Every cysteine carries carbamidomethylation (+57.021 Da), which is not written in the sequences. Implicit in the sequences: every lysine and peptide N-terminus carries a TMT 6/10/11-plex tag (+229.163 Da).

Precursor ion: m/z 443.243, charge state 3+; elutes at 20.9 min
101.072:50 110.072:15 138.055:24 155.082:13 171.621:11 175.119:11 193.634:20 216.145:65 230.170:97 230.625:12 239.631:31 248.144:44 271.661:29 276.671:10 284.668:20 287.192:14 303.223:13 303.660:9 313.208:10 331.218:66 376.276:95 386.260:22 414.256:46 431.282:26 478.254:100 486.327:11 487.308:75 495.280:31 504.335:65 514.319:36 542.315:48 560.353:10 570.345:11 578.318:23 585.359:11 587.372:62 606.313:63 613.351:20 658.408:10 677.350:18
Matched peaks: 101.072 [Imm-Q], 230.170 [cleaved tag], 303.223 [a1], 331.218 [b1], 376.276 [y1], 414.256 [b2-CH4SO], 478.254 [b2], 486.327 [y2-H2O], 487.308 [y2-NH3], 504.335 [y2], 542.315 [b3-CH4SO], 578.318 [a3], 587.372 [y3-CH4SO], 606.313 [b3], 613.351 [b4-CH4SO], 658.408 [y4-CH4SO], 677.350 [b4]
Assignment: TM[Oxidation]QAM[Oxidation]QK (confidence 99%)
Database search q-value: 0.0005 | Protein match: Alpha-actinin-2 (Actn2, Q9JI91) | Position in protein: 312-318 | Residues whose order the peaks leave open: none

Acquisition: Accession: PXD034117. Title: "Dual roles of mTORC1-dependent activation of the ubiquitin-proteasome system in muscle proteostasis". Material from Mus musculus was analysed. Conditions of this sample: material: skeletal muscle. The protease here was trypsin. The mass spectrometer used for acquisition was Q Exactive HF.